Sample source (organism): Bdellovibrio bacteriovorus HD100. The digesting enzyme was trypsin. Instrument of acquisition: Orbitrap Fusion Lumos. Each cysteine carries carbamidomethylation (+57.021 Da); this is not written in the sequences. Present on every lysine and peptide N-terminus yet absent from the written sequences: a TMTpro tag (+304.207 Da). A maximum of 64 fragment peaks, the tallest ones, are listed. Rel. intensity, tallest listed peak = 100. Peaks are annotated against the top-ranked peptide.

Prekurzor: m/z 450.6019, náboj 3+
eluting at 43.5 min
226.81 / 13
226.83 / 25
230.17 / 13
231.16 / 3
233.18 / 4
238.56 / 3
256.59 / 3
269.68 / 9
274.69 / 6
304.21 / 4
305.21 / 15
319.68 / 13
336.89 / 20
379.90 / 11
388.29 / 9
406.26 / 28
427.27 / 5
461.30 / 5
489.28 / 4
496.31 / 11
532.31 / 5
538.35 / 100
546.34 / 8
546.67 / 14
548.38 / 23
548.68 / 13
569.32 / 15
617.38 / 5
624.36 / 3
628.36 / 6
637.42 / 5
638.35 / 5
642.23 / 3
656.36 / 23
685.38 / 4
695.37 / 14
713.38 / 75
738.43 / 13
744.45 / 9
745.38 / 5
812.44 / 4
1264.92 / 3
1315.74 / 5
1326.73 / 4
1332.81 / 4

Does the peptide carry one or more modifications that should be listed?
No modifications to list.

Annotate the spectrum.
* 538.35 = y2
* 269.68 = y2++
* 637.42 = y3
* 406.26 = b1
* 569.32 = b2
* 656.36 = b3
* 713.38 = b4
* 812.44 = b5
* 638.35 = b3-H2O
* 695.37 = b4-H2O
* 628.36 = a3
* 685.38 = a4
* 305.21 = intact tag

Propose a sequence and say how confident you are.
TYSGVSK
Estimated probability: 99%
Other possibilities: nothing close

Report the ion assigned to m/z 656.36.
m/z 656.36 is due to b3, that is, the first 3 residues (TYS), charge 1+.

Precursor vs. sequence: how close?
-0.7 ppm, based on a calculated m/z of 450.6022.

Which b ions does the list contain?
b1, b2, b3, b4 and b5.